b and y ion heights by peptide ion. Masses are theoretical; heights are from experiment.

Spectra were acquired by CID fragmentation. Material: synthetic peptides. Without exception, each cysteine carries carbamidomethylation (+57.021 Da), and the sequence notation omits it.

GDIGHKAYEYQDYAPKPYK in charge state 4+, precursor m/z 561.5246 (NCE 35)
211.464 1 y5^3
227.122 2 b7^3
235.143 4 y6^3
286.140 2 b3
316.692 10 y5^2
340.180 2 b7^2
343.161 3 b4
352.211 2 y6^2
407.229 13 y3
421.711 5 b8^2
424.880 4 y10^3
433.742 50 y7^2
459.874 6 b12^3
480.220 6 b5
486.233 11 b9^2
491.256 6 y8^2
514.228 7 b13^3
522.249 4 y12^3
535.324 6 y4
537.907 9 b14^3
545.928 8 y13^3
555.285 14 y9^2
567.764 3 b10^2
570.258 1 b15^3
588.626 10 y14^3
608.315 4 b6
612.957 1 b16^3
631.794 5 b11^2
632.377 35 y5
634.312 17 y15^3
636.817 9 y10^2
653.320 91 y16^3
679.352 5 b7
689.307 100 b12^2
691.014 21 y17^3
699.662 6 b18^3
701.338 13 y11^2
703.414 6 y6
770.839 14 b13^2
782.870 7 y12^2
806.357 8 b14^2
818.388 5 y13^2
842.416 2 b8
866.477 4 y7
882.436 6 y14^2
918.931 4 b16^2
971.458 2 b9
981.504 3 y8

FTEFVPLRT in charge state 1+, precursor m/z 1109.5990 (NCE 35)
378.166 6 b3
486.303 16 y4
525.234 8 b4
585.372 7 y5
624.303 4 b5
732.440 100 y6
834.440 1 b7
861.483 7 y7
962.531 16 y8
990.541 65 b8

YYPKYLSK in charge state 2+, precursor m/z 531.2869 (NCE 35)
327.134 17 b2
368.224 21 y6^2
449.755 5 y7^2
510.292 3 y4
638.387 2 y5
735.440 100 y6
915.461 1 b7

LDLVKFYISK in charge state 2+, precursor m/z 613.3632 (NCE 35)
229.118 8 b2
234.145 13 y2
329.184 1 y5^2
342.202 30 b3
347.229 6 y3
393.231 6 y6^2
441.271 11 b4
442.766 3 y7^2
499.308 100 y8^2
510.292 10 y4
556.821 33 y9^2
569.366 3 b5
657.361 43 y5
716.434 7 b6
785.456 70 y6
879.497 9 b7
884.524 32 y7
992.582 24 b8
997.608 11 y8
1079.614 10 b9
1112.635 2 y9

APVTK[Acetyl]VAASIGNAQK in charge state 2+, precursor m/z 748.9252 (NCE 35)
268.166 3 b3
275.171 4 y2
346.208 9 y3
355.216 2 b7^2
359.198 5 y7^2
369.213 5 b4
390.734 7 b8^2
394.717 1 y8^2
430.235 1 y9^2
460.251 24 y4
517.273 60 y5
519.303 2 b11^2
539.319 33 b5
564.822 3 y11^2
576.325 2 b12^2
611.843 5 b13^2
615.346 12 y12^2
630.357 27 y6
638.387 46 b6
664.880 7 y13^2
675.872 5 b14^2
709.424 42 b7
713.407 21 y14^2
717.389 78 y7
780.461 32 b8
788.426 58 y8
859.463 100 y9
867.493 7 b9
958.532 72 y10
980.578 7 b10
1037.599 17 b11
1128.637 15 y11
1151.642 10 b12
1222.679 9 b13
1229.685 25 y12
1328.753 6 y13
1350.738 11 b14

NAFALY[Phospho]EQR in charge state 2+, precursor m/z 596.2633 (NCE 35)
175.119 1 y1
186.087 6 b2
303.178 7 y2
333.156 54 b3
394.671 2 y5^2
404.193 34 b4
430.189 4 y6^2
432.220 14 y3
503.723 56 y7^2
517.277 26 b5
539.242 10 y8^2
675.250 72 y4
760.307 9 b6
788.334 72 y5
859.371 100 y6
889.349 7 b7
1006.439 37 y7
1017.408 9 b8

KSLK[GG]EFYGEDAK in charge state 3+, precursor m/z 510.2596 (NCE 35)
147.113 1 y1
216.134 3 b2
218.150 12 y2
231.613 2 y4^2
260.124 2 y5^2
286.182 5 b4^2
329.218 15 b3
333.177 12 y3
341.656 31 y6^2
350.703 4 b5^2
415.190 23 y7^2
424.237 56 b6^2
462.219 14 y4
479.711 7 y8^2
519.241 100 y5
534.280 6 b8^2
571.356 11 b4
598.801 9 b9^2
600.780 12 y9^2
656.314 35 b10^2
657.322 12 y10^2
682.304 98 y6
691.833 11 b11^2
700.399 36 b5
829.373 12 y7
847.467 12 b6
958.415 3 y8

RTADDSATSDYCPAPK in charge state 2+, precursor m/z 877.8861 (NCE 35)
315.203 1 y3
329.193 4 b3
412.255 28 y4
444.220 35 b4
555.250 3 y10^2
559.247 62 b5
572.286 8 y5
592.247 1 b11^2
646.279 3 b6
656.280 2 y12^2
672.262 2 b12^2
717.316 8 b7
720.788 2 b13^2
735.349 81 y6
749.312 2 y14^2
756.307 2 b14^2
799.836 1 y15^2
818.364 7 b8
850.376 9 y7
905.396 4 b9
937.408 6 y8
1020.423 100 b10
1038.456 6 y9
1109.493 2 y10
1183.486 15 b11
1196.525 51 y11
1311.552 32 y12
1343.517 35 b12
1426.579 1 y13
1511.607 52 b14
1598.664 2 y15

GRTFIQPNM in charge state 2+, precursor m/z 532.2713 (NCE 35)
264.101 3 y2
361.154 81 y3
400.724 3 b7^2
457.746 12 b8^2
462.246 2 b4
489.213 18 y4
575.330 25 b5
602.297 1 y5
703.389 100 b6
850.413 2 y7
914.484 4 b8

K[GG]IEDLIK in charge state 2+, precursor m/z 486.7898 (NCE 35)
147.113 8 y1
260.197 9 y2
356.229 36 b2
357.195 8 b5^2
373.281 20 y3
600.299 15 b4
617.350 100 y5
713.383 12 b5
730.435 8 y6
826.467 27 b6

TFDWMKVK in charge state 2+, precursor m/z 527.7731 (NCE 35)
246.181 5 y2
249.123 16 b2
346.202 6 y5^2
364.150 21 b3
374.276 6 y3
403.715 9 y6^2
477.249 21 y7^2
505.317 29 y4
550.230 4 b4
681.270 4 b5
691.396 33 y5
806.423 100 y6
809.365 2 b6
908.433 14 b7
953.491 2 y7

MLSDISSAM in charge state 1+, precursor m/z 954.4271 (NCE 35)
332.164 1 b3
395.159 2 y4
447.191 12 b4
508.244 4 y5
560.275 29 b5
623.271 3 y6
647.307 14 b6
710.303 5 y7
734.339 21 b7
805.376 100 b8
823.387 4 y8

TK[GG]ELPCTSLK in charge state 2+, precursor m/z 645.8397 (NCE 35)
260.197 1 y2
344.193 18 b2
347.229 3 y3
448.277 7 y4
473.235 26 b3
474.247 4 y8^2
516.245 1 b8^2
572.787 2 b9^2
586.320 43 b4
595.316 20 y9^2
608.307 5 y5
705.360 100 y6
818.444 41 y7
843.403 4 b6
944.451 4 b7
947.487 89 y8
1031.483 4 b8
1144.567 6 b9

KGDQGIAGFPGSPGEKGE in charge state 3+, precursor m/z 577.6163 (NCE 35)
205.082 1 y2
308.650 21 y6^2
333.177 2 y3
352.167 5 y7^2
364.190 2 b8^2
429.209 100 b4
437.725 22 b9^2
462.219 1 y4
486.231 8 b5
502.738 3 y10^2
514.762 5 b11^2
519.241 5 y5
531.249 4 y11^2
558.278 56 b12^2
566.767 5 y12^2
599.315 5 b6
606.804 2 b13^2
616.294 41 y6
670.352 5 b7
699.836 3 b15^2
703.326 4 y7
727.373 15 b8
760.347 8 y8
763.884 3 b16^2
792.394 11 b17^2
801.873 3 y17^2
857.400 30 y9
874.442 61 b9
1028.516 2 b11
1115.548 7 b12